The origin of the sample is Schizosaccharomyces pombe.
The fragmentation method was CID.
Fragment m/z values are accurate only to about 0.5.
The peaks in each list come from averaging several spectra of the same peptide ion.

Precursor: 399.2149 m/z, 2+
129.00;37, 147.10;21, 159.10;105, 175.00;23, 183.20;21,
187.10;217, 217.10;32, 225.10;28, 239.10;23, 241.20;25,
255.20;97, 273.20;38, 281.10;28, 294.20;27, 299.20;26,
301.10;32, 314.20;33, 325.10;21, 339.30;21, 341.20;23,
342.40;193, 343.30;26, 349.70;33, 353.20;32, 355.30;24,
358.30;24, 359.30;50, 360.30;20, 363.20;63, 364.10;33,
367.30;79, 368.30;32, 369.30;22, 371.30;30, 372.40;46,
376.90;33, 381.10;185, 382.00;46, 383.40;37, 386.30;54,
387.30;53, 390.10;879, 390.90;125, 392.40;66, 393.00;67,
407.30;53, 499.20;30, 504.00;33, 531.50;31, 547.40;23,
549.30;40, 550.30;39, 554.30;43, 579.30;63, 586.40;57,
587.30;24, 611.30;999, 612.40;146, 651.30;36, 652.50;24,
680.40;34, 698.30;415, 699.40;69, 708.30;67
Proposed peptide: VSGFLM[Oxidation]K
Posterior probability: 99%
Molecular formula: C36H60N8O10S | Calculated monoisotopic mass: 796.4153 Da | Protein's organism: Schizosaccharomyces pombe | Order not fixed by the main ion series: none
Marked peaks: y1+ = 147.10 | y2+ = 294.20 | y3+ = 407.30 | y4+ = 554.30 | y5+ = 611.30 | y6+ = 698.30 | b2+ = 187.10 | b6+ = 651.30 | a2+ = 159.10 | parent-H2O++ = 390.10 | y5+ 13C = 612.40 | y6+ 13C = 699.40